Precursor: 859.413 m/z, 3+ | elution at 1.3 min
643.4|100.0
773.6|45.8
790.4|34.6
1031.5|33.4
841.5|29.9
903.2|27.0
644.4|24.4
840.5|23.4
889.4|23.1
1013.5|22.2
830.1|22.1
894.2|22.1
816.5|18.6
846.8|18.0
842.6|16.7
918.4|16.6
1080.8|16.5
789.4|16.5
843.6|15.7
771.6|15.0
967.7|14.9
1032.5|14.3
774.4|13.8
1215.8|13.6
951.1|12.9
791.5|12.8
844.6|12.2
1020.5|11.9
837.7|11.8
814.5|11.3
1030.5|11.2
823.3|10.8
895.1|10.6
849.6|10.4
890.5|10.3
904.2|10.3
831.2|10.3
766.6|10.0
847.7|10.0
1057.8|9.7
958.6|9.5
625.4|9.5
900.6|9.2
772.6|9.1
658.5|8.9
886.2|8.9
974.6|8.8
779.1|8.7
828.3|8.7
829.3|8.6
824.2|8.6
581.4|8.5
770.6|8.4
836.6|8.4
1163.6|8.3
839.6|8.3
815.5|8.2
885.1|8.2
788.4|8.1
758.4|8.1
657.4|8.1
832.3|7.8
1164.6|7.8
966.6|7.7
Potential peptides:
1) TTDVTGTIELPEGVE[Methyl]MVM[Oxidation]PGDNIK 35%
2) TTDVTGTIELPE[Methyl]GVEMVM[Oxidation]PGDNIK 5%
3) another sequence or form 60%
The fragments leave the site open.
Peak identities, taking the likeliest candidate: 643.4 [y6], 644.4 [y6 13C], 773.6 [y14^2], 779.1 [b15^2], 789.4 [b8], 790.4 [y7], 791.5 [y7 13C], 830.1 [y15^2], 889.4 [y8], 890.5 [y8 13C], 918.4 [b9], 951.1 [y17^2], 967.7 [b18^2], 1013.5 [b10-H2O], 1020.5 [y9], 1031.5 [b10], 1032.5 [b10 13C], 1080.8 [y20^2], 1163.6 [y10], 1164.6 [y10 13C], 1215.8 [b23^2]

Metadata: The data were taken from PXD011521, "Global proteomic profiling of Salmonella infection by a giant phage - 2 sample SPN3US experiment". Proteolysis was carried out with trypsin. Instrument | LTQ Orbitrap Velos. Fragments were measured at unit resolution, so match them within 0.5 m/z.